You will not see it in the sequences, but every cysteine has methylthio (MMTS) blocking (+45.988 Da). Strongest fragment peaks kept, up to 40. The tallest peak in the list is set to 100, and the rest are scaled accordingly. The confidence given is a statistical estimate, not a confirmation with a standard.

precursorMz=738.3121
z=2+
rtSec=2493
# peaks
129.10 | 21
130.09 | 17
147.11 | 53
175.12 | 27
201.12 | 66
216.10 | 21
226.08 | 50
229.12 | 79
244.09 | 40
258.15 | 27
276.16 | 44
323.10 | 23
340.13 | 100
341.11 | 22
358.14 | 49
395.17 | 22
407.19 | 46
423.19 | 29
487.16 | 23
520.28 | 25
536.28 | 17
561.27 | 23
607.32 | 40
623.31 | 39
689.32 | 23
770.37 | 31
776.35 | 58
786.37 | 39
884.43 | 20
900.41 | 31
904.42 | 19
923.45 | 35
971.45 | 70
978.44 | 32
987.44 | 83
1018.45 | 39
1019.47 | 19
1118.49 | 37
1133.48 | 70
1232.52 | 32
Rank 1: ENNMSNYSLM(ox)EK
Chance of being right: 60%
Other contenders: ENNM(ox)SNYSLMEK (40%)
Protein match: Sulfotransferase 2A2 (Sult2a2, P50235)
Protein's organism: Rattus norvegicus
Fragment matches under the best match: 129.10 [y1-H2O]; 130.09 [y1-NH3]; 147.11 [y1]; 201.12 [internal SL]; 216.10 [a2]; 226.08 [b2-H2O]; 244.09 [b2]; 258.15 [y2-H2O]; 276.16 [y2]; 340.13 [b3-H2O]; 341.11 [b3-NH3]; 358.14 [b3]; 423.19 [y3]; 536.28 [y4]; 623.31 [y5]; 786.37 [y6]; 900.41 [y7]; 923.45 [y8-CH4SO]; 987.44 [y8]; 1118.49 [y9]; 1232.52 [y10]

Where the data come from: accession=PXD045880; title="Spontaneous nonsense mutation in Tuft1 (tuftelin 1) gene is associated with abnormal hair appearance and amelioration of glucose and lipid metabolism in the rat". Sample: Rattus norvegicus. The sample: strain: BXH6 recombinant inbred; material: liver; genotype: wild type. Protease for the digest: trypsin. Which instrument and fragmentation? Orbitrap Exploris 480 and HCD.